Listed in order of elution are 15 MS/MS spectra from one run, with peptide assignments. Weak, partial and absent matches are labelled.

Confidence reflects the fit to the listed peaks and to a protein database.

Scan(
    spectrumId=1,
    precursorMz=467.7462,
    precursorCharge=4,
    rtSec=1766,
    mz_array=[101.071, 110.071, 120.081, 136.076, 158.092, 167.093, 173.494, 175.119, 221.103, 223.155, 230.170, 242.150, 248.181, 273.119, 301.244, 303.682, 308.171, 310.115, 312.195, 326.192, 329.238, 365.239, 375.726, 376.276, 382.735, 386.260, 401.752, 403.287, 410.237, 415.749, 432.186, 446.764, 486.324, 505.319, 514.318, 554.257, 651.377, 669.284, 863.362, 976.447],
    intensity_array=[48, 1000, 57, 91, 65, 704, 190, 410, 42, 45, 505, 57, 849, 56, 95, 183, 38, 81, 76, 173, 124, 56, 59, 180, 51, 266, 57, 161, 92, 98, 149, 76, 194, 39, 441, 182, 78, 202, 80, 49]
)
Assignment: (tmt)-VGQHLQLH(cam)DTYDR
Assignment confidence: 0.75
Fragment assignments: 101.07 [immonium Q], 110.07 [immonium H], 136.08 [immonium Y], 158.09 [y1-NH3], 175.12 [y1], 230.17 [tag ion], 242.15 [int LQ], 273.12 [y2-NH3], 301.24 [a1], 308.17 [int LH(cam)], 310.12 [int H(cam)D], 326.19 [b4^2], 329.24 [b1], 382.74 [b5^2], 386.26 [b2], 432.19 [y6^2], 446.76 [b6^2], 486.32 [a3], 514.32 [b3], 554.26 [y4], 651.38 [b4], 669.28 [y5], 863.36 [y6], 976.45 [y7]

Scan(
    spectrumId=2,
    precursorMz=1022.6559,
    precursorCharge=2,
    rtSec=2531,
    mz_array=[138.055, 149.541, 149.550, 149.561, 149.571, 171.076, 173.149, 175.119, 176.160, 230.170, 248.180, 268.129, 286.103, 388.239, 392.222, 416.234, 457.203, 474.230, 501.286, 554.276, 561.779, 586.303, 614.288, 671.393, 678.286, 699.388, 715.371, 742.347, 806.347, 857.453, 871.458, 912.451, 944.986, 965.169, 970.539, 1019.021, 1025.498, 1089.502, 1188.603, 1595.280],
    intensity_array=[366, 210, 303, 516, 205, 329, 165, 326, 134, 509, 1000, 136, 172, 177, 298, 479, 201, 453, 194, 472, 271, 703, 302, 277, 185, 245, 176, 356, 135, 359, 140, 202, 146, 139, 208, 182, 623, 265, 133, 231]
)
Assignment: (tmt)-ASEPISLK(tmt)NLK(tmt)R as its M+1 isotope
Assignment confidence: 0.40
Fragment assignments: 175.12 [y1], 230.17 [tag ion], 388.24 [b2]

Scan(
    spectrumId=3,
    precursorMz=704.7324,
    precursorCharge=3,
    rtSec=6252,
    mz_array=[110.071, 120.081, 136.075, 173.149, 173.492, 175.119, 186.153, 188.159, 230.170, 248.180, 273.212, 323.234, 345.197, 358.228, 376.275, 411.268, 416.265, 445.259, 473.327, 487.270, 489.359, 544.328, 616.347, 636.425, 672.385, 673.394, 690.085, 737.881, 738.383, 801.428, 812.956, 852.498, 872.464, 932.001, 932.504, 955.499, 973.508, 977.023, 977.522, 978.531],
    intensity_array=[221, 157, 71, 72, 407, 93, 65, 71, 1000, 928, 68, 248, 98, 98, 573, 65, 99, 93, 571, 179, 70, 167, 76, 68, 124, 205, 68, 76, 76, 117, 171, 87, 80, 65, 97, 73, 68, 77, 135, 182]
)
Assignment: (tmt)-QEPPEIELDADLRK(tmt) as its M+1 isotope
Assignment confidence: 0.50
Fragment assignments: 230.17 [tag ion], 323.23 [y3^2], 358.23 [b1], 376.28 [y1], 416.27 [y5^2], 487.27 [b2], 812.96 [y12^2]

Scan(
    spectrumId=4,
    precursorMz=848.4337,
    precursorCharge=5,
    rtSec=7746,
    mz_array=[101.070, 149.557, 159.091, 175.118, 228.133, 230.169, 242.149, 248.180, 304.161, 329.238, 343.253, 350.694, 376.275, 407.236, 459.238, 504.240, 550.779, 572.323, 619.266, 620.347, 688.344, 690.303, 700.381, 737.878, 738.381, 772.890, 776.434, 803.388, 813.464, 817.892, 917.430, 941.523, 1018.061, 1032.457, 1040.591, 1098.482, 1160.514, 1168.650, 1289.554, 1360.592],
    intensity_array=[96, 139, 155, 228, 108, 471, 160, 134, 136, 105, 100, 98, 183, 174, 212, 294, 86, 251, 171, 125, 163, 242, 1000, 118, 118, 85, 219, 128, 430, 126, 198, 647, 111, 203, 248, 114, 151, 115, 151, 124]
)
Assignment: (tmt)-AFQFVETHGEVC(cam)PANWTPDSPTIK(tmt)PH(cam)PTDSK(tmt)
Assignment confidence: 0.35
Fragment assignments: 101.07 [immonium Q], 159.09 [immonium W], 230.17 [tag ion], 376.28 [y1], 688.34 [b10^2], 737.88 [b11^2], 738.38 [b11^2+i], 776.43 [y5], 817.89 [b12^2], 1018.06 [y14^2]

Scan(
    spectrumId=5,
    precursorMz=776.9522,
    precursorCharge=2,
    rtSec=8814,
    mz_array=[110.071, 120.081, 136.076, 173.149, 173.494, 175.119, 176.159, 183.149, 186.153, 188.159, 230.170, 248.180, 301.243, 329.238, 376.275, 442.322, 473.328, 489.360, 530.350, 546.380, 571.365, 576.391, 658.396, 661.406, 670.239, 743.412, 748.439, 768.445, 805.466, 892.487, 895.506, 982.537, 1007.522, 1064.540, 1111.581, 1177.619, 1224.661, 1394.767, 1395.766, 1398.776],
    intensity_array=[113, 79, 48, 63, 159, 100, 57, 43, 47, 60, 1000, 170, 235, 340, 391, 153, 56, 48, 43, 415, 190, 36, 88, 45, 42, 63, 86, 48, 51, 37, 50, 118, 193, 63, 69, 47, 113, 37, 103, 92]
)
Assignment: (tmt)-VLQ(deam)SFSDGLK(tmt)
Assignment confidence: 0.99
Fragment assignments: 120.08 [immonium F], 230.17 [tag ion], 301.24 [a1], 329.24 [b1], 376.28 [y1], 442.32 [b2], 489.36 [y2], 546.38 [y3], 571.37 [b3], 658.40 [b4], 661.41 [y4], 748.44 [y5], 768.45 [prec-NH3^2], 805.47 [b5], 895.51 [y6], 982.54 [y7], 1007.52 [b7], 1064.54 [b8], 1111.58 [y8], 1177.62 [b9], 1224.66 [y9]

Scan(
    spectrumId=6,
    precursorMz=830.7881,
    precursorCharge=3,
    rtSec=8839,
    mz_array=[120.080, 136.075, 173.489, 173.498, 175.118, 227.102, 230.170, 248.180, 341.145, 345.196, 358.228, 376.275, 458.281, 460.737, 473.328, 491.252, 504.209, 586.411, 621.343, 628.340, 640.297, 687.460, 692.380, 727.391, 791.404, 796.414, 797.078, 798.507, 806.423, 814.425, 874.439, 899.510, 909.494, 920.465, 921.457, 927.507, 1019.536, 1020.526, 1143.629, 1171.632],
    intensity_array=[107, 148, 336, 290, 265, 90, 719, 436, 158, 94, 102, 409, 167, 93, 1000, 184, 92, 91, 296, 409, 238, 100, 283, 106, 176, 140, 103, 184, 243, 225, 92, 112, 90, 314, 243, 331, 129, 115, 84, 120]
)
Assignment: (tmt)-QGPSQSLPFPENYQTLPK(tmt) as its M+1 isotope
Assignment confidence: 0.98
Fragment assignments: 120.08 [immonium F], 136.08 [immonium Y], 230.17 [tag ion], 341.15 [int PEN], 358.23 [b1], 376.28 [y1], 473.33 [y2], 504.21 [int PENY], 586.41 [y3], 687.46 [y4], 727.39 [b5], 796.41 [b6-H2O], 814.43 [b6], 899.51 [a7], 909.49 [b7-H2O], 927.51 [b7], 1143.63 [a9], 1171.63 [b9]

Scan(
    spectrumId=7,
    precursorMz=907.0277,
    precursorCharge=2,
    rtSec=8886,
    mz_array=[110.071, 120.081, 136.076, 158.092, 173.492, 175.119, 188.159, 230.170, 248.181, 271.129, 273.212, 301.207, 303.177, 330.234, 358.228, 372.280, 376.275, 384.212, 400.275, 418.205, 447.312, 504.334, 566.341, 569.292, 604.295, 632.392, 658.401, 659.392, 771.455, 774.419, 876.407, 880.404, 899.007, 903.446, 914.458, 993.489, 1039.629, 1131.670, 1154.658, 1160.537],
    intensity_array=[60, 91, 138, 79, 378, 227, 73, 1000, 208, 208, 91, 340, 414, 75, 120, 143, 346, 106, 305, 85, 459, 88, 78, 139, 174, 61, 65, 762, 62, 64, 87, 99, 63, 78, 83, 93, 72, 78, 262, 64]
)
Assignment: (tmt)-GIINAIK(succ)DPDAK(tmt)
Assignment confidence: 0.35
Fragment assignments: 230.17 [tag ion], 372.28 [a2], 376.28 [y1], 400.28 [b2], 447.31 [y2], 659.39 [y4], 774.42 [y5], 1039.63 [b7], 1154.66 [b8]

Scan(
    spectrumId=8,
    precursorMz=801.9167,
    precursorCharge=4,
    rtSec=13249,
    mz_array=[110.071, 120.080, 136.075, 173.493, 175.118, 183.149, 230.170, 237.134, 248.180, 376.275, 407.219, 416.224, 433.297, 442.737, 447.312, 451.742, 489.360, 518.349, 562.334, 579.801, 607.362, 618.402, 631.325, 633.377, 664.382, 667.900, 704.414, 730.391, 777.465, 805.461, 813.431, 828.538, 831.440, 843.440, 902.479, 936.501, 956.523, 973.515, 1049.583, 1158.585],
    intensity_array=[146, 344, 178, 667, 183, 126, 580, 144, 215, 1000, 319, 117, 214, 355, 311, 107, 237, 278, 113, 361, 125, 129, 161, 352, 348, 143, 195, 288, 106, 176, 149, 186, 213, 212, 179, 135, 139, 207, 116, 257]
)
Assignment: (tmt)-DPDGRIDEAQVEQDAQALFQAGELK(tmt) as its M+3 isotope
Assignment confidence: 0.55
Fragment assignments: 120.08 [immonium F], 230.17 [tag ion], 376.28 [y1], 489.36 [y2], 618.40 [y3]

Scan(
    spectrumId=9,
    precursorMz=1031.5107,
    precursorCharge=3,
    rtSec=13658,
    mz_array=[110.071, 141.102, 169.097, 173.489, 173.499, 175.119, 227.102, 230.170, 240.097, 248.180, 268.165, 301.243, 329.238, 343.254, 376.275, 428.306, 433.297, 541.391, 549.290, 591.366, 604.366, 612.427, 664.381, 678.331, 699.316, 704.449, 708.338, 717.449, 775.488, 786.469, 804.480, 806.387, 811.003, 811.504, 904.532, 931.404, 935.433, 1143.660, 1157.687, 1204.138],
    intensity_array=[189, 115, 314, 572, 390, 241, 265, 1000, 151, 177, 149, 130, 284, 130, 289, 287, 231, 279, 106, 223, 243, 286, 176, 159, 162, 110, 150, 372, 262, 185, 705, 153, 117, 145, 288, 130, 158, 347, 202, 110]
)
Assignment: (tmt)-LNFLSPELPAVAEFSTSETMGH(cam)SADR
Assignment confidence: 0.35
Fragment assignments: 110.07 [immonium H], 175.12 [y1], 230.17 [tag ion], 268.17 [int PAV], 343.25 [b1], 604.37 [b3], 699.32 [y6], 717.45 [b4], 786.47 [b5-H2O], 804.48 [b5], 931.40 [y8], 1143.66 [b8]

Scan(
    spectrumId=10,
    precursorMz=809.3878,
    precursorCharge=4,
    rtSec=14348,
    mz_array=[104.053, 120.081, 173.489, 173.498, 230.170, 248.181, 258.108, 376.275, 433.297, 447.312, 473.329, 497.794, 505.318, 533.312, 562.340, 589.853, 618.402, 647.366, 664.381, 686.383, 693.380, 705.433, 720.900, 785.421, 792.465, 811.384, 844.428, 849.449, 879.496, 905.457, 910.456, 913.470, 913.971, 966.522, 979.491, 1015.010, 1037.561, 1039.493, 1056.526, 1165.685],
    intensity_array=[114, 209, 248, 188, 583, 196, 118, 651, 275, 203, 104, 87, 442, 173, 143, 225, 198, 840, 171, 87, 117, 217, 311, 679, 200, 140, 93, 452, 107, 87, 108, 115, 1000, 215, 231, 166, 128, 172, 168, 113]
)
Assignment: (tmt)-YDATMVEINPMVEDSDGAVLC(cam)MDAK(tmt) as its M+2 isotope
Assignment confidence: 0.85
Fragment assignments: 104.05 [immonium M], 230.17 [tag ion], 376.28 [y1], 447.31 [y2], 562.34 [y3], 693.38 [y4], 811.38 [b5], 910.46 [b6], 1039.49 [b7]

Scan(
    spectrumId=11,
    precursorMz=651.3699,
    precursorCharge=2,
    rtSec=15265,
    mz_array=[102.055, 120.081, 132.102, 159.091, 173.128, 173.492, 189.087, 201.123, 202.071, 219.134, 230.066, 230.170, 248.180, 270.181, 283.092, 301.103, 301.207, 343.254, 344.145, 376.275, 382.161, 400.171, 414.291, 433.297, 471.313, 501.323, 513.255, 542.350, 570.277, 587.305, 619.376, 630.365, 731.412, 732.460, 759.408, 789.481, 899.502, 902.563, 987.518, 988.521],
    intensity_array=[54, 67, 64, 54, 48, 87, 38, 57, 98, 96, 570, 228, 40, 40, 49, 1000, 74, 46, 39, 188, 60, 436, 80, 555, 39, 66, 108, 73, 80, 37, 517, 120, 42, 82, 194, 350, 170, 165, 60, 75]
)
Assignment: no confident match

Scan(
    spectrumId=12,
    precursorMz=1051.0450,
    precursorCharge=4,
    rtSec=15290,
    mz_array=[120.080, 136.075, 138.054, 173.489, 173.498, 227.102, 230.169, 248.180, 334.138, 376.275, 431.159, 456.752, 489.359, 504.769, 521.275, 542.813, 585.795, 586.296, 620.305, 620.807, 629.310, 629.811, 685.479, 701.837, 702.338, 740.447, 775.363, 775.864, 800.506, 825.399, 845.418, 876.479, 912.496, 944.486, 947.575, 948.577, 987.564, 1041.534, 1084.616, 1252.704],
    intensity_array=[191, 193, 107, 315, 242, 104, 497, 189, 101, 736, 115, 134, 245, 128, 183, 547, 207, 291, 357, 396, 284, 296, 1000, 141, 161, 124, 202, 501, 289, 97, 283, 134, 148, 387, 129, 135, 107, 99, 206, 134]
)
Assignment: (tmt)-EAQTGEVPSMDLGGC(cam)PPVGLSPEVPTLPAPPGAGLTDK(tmt) as its M+1 isotope
Assignment confidence: 0.60
Fragment assignments: 230.17 [tag ion], 376.28 [y1], 431.16 [int PSMD], 542.81 [y9^2], 845.42 [b6], 944.49 [b7], 987.56 [y8], 1041.53 [b8], 1084.62 [y9], 1252.70 [y11]

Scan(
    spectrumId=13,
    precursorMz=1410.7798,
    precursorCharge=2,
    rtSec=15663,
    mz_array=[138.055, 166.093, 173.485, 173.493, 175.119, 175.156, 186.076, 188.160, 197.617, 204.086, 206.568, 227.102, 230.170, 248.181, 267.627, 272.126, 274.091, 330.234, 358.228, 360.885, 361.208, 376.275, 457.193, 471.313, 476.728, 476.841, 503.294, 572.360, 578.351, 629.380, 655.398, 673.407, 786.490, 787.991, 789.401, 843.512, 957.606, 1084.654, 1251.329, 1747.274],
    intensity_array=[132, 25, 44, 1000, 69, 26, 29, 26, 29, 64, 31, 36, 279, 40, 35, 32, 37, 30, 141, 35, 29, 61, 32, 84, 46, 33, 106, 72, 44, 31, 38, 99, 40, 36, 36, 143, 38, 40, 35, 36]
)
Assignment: (tmt)-QLTTLGIQLSPYNLSTLEDLNTR as its M+1 isotope
Assignment confidence: 0.90
Fragment assignments: 175.12 [y1], 230.17 [tag ion], 330.23 [a1], 358.23 [b1], 471.31 [b2], 503.29 [y4], 572.36 [b3], 655.40 [b4-H2O], 673.41 [b4], 786.49 [b5], 843.51 [b6], 1084.65 [b8]

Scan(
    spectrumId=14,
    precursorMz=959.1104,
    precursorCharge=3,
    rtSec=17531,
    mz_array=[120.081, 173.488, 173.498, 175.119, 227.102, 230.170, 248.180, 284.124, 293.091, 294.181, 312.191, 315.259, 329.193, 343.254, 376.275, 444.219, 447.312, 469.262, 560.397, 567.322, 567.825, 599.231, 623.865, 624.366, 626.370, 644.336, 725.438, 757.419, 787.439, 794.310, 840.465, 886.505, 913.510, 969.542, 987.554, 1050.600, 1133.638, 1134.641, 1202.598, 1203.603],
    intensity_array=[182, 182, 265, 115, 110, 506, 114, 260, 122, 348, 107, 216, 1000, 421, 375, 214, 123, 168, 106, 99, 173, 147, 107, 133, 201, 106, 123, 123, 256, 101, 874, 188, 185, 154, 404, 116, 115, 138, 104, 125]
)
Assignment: (tmt)-LTIDDVTPADEADYSFVPEGFAC(cam)N
Assignment confidence: 0.90
Fragment assignments: 120.08 [immonium F], 230.17 [tag ion], 284.12 [int PAD], 293.09 [y2], 315.26 [a1], 343.25 [b1], 599.23 [int PADEAD], 787.44 [b5], 794.31 [y7], 886.51 [b6], 969.54 [b7-H2O], 987.55 [b7]

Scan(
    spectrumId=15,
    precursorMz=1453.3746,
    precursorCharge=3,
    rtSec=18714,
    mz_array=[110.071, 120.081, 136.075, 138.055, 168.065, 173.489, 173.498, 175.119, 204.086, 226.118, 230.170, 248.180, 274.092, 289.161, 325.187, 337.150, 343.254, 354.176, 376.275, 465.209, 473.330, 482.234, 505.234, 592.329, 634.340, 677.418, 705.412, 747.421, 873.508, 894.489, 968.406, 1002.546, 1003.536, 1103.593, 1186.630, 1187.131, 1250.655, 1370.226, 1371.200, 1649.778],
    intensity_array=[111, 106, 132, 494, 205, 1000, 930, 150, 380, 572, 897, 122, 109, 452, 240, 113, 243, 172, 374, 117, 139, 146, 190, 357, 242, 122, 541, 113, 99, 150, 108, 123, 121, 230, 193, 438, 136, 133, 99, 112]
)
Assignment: (tmt)-SFQLPAETFPQQQPQVIDVDEVEETGVVFSYNTDNR as its M+2 isotope
Assignment confidence: 0.45
Close rivals: (tmt)-SFQLPAETFPQQQPQVIDVDEVEETGVVFSYN(deam)TDNR as its M+1 isotope 0.25
Fragment assignments (first sequence): 120.08 [immonium F], 136.08 [immonium Y], 175.12 [y1], 230.17 [tag ion], 289.16 [y2], 325.19 [int PQV], 354.18 [int PQQ], 482.23 [int PQQQ], 505.23 [y4], 592.33 [b3], 677.42 [a4], 705.41 [b4], 873.51 [b6], 1002.55 [b7], 1103.59 [b8], 1250.66 [b9]

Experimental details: Sampled organism(s): Sus scrofa domesticus. The study asks how low cumulative doses of doxorubicin affect the myocardium of pigs with pre-existing left ventricular pressure overload from aortic banding. Sixteen pigs were split into control, doxorubicin, banding and banding plus doxorubicin groups, and the heart tissue was analysed by TMT10plex quantitative proteomics, with groups mixed within each multiplex run. The sample: strain: Large White; material: myocardial tissue. Enzymatic digestion was performed using trypsin. Fragment spectra were generated by HCD and measured on Orbitrap Fusion.